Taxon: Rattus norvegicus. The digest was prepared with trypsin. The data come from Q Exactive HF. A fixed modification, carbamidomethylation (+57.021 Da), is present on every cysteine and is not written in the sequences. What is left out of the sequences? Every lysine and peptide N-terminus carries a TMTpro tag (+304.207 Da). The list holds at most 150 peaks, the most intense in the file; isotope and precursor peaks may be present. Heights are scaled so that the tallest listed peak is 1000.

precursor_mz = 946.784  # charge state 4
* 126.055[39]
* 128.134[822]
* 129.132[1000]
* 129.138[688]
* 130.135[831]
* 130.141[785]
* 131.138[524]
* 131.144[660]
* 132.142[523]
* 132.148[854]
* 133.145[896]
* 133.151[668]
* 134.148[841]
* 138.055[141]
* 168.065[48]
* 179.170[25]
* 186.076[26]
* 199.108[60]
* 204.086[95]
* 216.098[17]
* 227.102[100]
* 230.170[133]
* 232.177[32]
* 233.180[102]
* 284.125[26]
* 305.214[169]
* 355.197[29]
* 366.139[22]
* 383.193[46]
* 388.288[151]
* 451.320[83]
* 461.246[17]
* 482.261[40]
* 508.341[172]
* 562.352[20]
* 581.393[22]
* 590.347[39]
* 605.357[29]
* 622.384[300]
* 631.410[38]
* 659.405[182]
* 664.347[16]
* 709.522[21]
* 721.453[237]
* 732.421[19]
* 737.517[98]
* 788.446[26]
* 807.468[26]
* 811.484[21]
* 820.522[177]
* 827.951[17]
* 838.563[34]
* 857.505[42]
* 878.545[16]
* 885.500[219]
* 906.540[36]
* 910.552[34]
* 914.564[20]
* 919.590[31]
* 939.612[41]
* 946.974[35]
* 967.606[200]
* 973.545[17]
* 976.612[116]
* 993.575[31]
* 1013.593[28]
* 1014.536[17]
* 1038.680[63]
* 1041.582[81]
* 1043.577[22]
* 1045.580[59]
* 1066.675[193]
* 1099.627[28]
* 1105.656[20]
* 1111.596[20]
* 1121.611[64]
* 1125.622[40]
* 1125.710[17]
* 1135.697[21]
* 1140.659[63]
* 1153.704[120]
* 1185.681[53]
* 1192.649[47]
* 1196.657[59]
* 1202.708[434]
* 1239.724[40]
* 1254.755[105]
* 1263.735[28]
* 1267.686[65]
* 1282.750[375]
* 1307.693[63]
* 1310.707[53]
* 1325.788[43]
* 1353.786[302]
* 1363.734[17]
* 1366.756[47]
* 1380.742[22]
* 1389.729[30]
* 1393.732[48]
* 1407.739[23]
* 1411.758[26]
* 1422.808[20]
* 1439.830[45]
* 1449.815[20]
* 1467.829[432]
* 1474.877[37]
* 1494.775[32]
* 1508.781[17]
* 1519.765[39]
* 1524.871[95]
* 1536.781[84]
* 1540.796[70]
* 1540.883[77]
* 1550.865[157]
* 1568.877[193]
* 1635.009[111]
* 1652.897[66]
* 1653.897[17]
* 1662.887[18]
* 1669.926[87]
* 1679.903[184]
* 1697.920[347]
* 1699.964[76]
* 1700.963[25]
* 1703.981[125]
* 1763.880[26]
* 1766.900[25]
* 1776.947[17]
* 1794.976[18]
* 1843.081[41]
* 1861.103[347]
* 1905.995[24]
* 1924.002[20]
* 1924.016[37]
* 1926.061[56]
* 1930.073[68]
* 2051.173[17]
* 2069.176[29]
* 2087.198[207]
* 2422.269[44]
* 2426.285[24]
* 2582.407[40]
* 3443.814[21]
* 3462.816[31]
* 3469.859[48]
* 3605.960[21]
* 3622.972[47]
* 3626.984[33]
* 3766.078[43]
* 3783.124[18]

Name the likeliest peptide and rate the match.
1. KTEVSEANTEPEPEKPEGVVVNGK (prob. 99%)

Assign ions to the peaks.
128.134 reporter, 129.132 reporter, 129.138 reporter, 130.135 reporter, 130.141 reporter, 131.138 reporter, 131.144 reporter, 132.142 reporter, 132.148 reporter, 133.145 reporter, 133.151 reporter, 134.148 reporter, 199.108 internal-EP-CO, 216.098 internal-NT, 227.102 internal-EP, 284.125 internal-PEG, 305.214 intact tag, 383.193 internal-PEGV, 451.320 y1+, 482.261 internal-PEGVV, 508.341 y2+, 562.352 internal-EK, 605.357 y3-NH3+, 622.384 y3+, 659.405 internal-PEK, 709.522 a1+, 721.453 y4+, 737.517 b1+, 788.446 internal-EPEK, 820.522 y5+, 838.563 b2+, 885.500 internal-PEPEK, 919.590 y6+, 939.612 a3+, 967.606 b3+, 976.612 y7+, 1038.680 a4+, 1066.675 b4+, 1099.627 y15-H2O++, 1105.656 y8+, 1125.710 a5+, 1135.697 b5-H2O+, 1153.704 b5+, 1185.681 y9-NH3+, 1202.708 y9+, 1254.755 a6+, 1282.750 b6+, 1307.693 y19-NH3++, 1325.788 a7+, 1353.786 b7+, 1439.830 a8+, 1449.815 b8-H2O+, 1467.829 b8+, 1540.883 a9+, 1550.865 b9-H2O+, 1568.877 b9+, 1635.009 y10+, 1669.926 a10+, 1679.903 b10-H2O+, 1697.920 b10+, 1776.947 b11-H2O+, 1794.976 b11+, 1843.081 y12-H2O+, 1861.103 y12+, 1905.995 b12-H2O+, 1924.016 b12+, 2069.176 y14-H2O+, 2087.198 y14+, 2582.407 b15+